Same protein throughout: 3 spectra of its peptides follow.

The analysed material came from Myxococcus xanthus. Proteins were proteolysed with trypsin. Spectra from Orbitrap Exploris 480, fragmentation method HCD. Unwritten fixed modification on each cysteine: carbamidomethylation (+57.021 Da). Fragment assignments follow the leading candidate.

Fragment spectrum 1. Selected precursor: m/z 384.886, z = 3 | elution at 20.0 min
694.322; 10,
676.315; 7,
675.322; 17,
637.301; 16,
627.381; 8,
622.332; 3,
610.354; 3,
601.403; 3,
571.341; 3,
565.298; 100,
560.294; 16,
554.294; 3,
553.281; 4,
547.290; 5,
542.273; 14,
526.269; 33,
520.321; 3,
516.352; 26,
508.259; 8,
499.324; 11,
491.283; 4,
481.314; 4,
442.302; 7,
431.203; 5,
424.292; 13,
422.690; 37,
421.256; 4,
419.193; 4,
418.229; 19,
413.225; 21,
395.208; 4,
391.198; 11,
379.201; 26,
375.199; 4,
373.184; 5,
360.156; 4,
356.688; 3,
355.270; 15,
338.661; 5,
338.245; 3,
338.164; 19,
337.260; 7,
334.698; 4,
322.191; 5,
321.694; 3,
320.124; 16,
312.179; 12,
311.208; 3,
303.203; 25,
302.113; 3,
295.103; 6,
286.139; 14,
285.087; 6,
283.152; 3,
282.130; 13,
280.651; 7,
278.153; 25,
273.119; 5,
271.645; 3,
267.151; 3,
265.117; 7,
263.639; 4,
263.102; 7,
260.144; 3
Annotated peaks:
y2 +MK	278.153
y3 +T	379.201
y4 +F	526.269
y4++	263.639
b3 +KLL	355.270
b4 +S	442.302
b5 +G	499.324
b6 +Q	627.381
y2-H2O	260.144
y4-H2O	508.259
y5-NH3	637.301
y6-NH3	694.322
b3-H2O	337.260
b3-NH3	338.245
b4-H2O	424.292
b5-H2O	481.314
b6-NH3	610.354
int. SGQ	273.119
Potential peptides: {"KLLSGQFTMK": "99%"}

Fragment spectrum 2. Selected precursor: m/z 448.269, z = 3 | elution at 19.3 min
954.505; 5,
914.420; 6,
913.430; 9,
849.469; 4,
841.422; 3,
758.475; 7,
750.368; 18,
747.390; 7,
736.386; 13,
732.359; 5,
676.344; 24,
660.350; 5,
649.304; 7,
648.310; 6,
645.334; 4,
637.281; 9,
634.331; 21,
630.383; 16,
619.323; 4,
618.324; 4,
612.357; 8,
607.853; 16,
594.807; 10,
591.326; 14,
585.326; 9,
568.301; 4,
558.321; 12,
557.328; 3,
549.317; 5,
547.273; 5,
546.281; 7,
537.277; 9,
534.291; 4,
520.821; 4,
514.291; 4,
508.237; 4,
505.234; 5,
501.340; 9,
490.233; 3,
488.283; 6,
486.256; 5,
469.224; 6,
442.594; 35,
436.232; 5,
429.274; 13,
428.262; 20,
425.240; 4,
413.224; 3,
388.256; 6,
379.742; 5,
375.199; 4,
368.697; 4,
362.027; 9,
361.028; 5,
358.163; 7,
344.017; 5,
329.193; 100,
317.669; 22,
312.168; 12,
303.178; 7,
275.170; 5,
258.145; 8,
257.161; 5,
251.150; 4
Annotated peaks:
y2 +QK	275.170
y3 +L	388.256
y4 +L	501.340
y5 +E	630.383
y6 +K	758.475
y6++	379.742
y7++ +V	429.274
y9++ +EE	558.321
y10++ +V	607.853
b4	486.256
b5 +V	585.326
y2-H2O	257.161
y2-NH3	258.145
y9-H2O++	549.317
b4-NH3	469.224
b5-NH3	568.301
b7-NH3++	413.224
a5	557.328
parent-NH3+++	442.594
int. VEE	358.163
Potential peptides: {"KVEEVKELLQK": "99%"}
Probable second peptide in the scan: DTKYELYVPGR [z=3] - y3 329.193, y4 428.262, b4 508.237, y5 591.326, b5 637.281, b6 750.368, b7 913.430

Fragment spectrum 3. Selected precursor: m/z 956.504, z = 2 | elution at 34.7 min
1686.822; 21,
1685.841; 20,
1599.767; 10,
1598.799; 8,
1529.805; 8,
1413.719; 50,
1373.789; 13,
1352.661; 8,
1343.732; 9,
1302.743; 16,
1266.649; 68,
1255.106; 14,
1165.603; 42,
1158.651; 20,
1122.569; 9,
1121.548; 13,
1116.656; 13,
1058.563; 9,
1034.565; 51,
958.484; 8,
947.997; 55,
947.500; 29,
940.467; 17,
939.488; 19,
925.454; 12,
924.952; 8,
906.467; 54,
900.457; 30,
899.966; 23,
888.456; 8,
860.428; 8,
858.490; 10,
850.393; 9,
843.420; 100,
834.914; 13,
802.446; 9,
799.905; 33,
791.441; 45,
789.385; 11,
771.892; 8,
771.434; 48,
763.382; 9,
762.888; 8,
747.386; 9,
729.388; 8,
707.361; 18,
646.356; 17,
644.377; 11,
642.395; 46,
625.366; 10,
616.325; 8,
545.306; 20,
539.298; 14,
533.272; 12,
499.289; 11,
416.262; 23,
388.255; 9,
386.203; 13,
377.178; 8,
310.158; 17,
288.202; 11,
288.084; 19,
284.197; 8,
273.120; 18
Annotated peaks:
y2 +IR	288.202
y3 +Q	416.262
y4 +E	545.306
y5 +V	644.377
y6 +F	791.441
y7 +D	906.467
y8 +K	1034.565
y9 +M	1165.603
y10 +T	1266.649
y11 +F	1413.719
y11++	707.361
y13 +GQ	1598.799
y13++	799.905
y14 +S	1685.841
y14++	843.420
y15++ +L	899.966
b5	499.289
b6 +F	646.356
y7-H2O	888.456
y12-NH3++	762.888
y14-NH3++	834.914
b7-H2O	729.388
b8-H2O	860.428
parent-H2O++	947.500
parent-NH3++	947.997
int. SGQ	273.120
int. LSGQ	386.203
Potential peptides: {"LLSGQFTMKDFVEQIR": "99%"}

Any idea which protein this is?
Signal recognition particle protein (ffh, A0AAE6G2Y4).

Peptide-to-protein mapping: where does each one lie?
KLLSGQFTMK (331-340), LLSGQFTMKDFVEQIR (332-347), KVEEVKELLQK (415-425).

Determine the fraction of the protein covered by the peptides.
The covered part amounts to 28 of 548 residues (5%).